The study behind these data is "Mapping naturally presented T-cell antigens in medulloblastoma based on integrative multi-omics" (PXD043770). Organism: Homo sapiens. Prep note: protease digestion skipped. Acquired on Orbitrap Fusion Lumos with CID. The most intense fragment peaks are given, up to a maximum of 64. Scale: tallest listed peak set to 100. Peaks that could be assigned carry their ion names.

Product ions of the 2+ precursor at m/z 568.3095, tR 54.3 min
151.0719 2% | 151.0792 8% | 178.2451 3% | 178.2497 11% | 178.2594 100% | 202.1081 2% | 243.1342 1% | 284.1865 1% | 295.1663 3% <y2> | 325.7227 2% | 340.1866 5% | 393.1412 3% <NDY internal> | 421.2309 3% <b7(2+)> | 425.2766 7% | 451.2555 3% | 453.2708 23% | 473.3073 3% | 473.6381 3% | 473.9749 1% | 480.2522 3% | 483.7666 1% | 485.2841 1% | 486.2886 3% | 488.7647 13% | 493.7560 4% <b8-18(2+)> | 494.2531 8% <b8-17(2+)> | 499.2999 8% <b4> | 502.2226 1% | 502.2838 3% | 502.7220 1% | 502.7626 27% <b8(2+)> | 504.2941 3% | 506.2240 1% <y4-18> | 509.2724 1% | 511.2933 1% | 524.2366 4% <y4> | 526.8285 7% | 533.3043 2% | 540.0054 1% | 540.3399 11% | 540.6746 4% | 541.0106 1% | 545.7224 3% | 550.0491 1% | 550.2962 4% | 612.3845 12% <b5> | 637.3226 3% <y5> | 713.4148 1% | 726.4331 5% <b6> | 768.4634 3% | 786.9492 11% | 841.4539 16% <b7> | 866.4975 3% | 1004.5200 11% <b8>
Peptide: RQTIINDYI (65%); alternatively RQTILNDYI (35%)
Observed mass: 1134.604 Da